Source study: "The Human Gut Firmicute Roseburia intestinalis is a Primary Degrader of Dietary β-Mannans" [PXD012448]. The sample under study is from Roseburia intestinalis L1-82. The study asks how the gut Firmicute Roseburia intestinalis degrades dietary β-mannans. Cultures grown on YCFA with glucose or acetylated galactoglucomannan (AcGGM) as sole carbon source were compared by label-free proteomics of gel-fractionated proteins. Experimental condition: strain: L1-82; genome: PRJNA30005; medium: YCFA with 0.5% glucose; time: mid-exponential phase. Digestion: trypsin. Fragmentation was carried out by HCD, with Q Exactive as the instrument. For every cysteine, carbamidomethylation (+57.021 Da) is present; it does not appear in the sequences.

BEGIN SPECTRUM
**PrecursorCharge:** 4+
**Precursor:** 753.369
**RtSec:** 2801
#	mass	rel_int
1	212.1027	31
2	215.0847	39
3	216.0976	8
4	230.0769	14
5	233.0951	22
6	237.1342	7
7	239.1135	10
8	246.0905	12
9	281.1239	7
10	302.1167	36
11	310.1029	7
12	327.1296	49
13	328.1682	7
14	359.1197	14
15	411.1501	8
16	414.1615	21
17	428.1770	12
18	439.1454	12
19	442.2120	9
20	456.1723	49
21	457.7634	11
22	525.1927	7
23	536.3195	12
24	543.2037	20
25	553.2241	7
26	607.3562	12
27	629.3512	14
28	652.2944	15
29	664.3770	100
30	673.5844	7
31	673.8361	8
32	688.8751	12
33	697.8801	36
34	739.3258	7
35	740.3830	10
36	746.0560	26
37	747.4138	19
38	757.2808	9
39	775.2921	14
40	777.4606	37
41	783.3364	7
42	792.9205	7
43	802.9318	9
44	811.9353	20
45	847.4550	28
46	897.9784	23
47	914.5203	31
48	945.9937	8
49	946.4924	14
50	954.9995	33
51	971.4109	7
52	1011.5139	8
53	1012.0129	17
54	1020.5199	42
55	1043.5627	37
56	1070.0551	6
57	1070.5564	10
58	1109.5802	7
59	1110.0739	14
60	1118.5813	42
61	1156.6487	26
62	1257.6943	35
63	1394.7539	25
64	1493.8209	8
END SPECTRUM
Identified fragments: y4 = 536.3195, y5 = 607.3562, y6 = 664.3770, y7 = 777.4606, y8 = 914.5203, y8²⁺ = 457.7634, y9 = 1043.5627, y10 = 1156.6487, y11 = 1257.6943, y11²⁺ = 629.3512, y12 = 1394.7539, y12²⁺ = 697.8801, y13 = 1493.8209, y13²⁺ = 747.4138, y14²⁺ = 811.9353, y15²⁺ = 847.4550, y16²⁺ = 897.9784, y17²⁺ = 954.9995, y18²⁺ = 1020.5199, y19²⁺ = 1070.0551, y20²⁺ = 1118.5813, y20³⁺ = 746.0560, y24⁴⁺ = 673.5844, b2 = 233.0951, b7 = 775.2921, b9 = 971.4109, y12-H2O²⁺ = 688.8751, y14-H2O²⁺ = 802.9318, y17-H2O²⁺ = 945.9937, y17-NH3²⁺ = 946.4924, y18-H2O²⁺ = 1011.5139, y18-NH3²⁺ = 1012.0129, y20-H2O²⁺ = 1109.5802, y20-NH3²⁺ = 1110.0739, b2-H2O = 215.0847, b3-H2O = 302.1167, b7-H2O = 757.2808, internal PN = 212.1027, internal NT = 216.0976, internal ND = 230.0769, internal VH = 237.1342, internal HT = 239.1135, internal MN = 246.0905, internal PND = 327.1296, internal PVM = 328.1682, internal NDE = 359.1197, internal SPND = 414.1615, internal PVMN = 442.2120, internal PNDE = 456.1723, internal PNDEP = 553.2241, internal PNDEPV = 652.2944, y24⁴⁺+i = 673.8361, y19²⁺+i = 1070.5564
Likeliest peptide: MTSPNDEPVMNTAEVHTIEHLGATFLR, probability 0.99
Mods: none; Calculated monoisotopic mass: 3009.4324 Da; Share of listed intensity explained: 92%; Backbone bonds with an ion: 19 of 26; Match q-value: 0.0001; Measured neutral mass: 3009.447 Da; Order not shown by the fragments: M1-T2, P4-E7, T24-R27